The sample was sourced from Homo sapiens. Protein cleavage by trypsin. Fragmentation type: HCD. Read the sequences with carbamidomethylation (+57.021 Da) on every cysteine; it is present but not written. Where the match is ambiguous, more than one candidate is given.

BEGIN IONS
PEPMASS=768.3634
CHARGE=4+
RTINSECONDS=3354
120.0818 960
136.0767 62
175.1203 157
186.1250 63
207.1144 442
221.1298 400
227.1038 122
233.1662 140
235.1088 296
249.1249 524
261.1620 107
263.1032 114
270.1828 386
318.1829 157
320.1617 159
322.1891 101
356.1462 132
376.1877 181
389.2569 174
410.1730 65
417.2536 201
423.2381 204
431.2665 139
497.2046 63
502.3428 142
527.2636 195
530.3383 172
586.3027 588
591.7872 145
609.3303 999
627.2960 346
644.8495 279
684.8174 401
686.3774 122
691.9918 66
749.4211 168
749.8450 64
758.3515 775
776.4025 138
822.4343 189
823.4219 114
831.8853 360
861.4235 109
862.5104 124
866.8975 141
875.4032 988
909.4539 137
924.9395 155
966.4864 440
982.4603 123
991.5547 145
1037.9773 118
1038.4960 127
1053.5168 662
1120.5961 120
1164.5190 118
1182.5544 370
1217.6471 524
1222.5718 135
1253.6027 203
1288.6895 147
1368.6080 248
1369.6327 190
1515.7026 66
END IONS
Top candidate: VGIFLDMGM(ox)QNVSFFDAESGSHVYTFR
Confidence: 65%
Alternative assignments: VGIFLDM(ox)GMQNVSFFDAESGSHVYTFR (35%)
The fragments leave the site open.
Precursor neutral mass: 3069.424 Da
Assignments (top candidate): Imm-F = 120.0818, Imm-Y = 136.0767, y1 = 175.1203, internal SF-CO = 207.1144, internal TF-CO = 221.1298, internal IF-CO = 233.1662, internal SF = 235.1088, internal TF = 249.1249, internal IF = 261.1620, internal FD = 263.1032, b3 = 270.1828, internal GIF = 318.1829, y2 = 322.1891, internal FLD = 376.1877, a4 = 389.2569, internal FFD = 410.1730, b4 = 417.2536, y3 = 423.2381, internal GIFL = 431.2665, internal SFFD = 497.2046, a5 = 502.3428, y9^2+ = 527.2636, b5 = 530.3383, y4 = 586.3027, y10^2+ = 591.7872, y11^2+ = 627.2960, y12^2+ = 684.8174, y13-NH3^2+ = 749.8450, y13^2+ = 758.3515, b7 = 776.4025, y6 = 822.4343, y14^2+ = 831.8853, y15-NH3^2+ = 866.8975, y15^2+ = 875.4032, y7 = 909.4539, y16^2+ = 924.9395, y8 = 966.4864, y9 = 1053.5168, y10 = 1182.5544, b11 = 1222.5718, y11 = 1253.6027, y13 = 1515.7026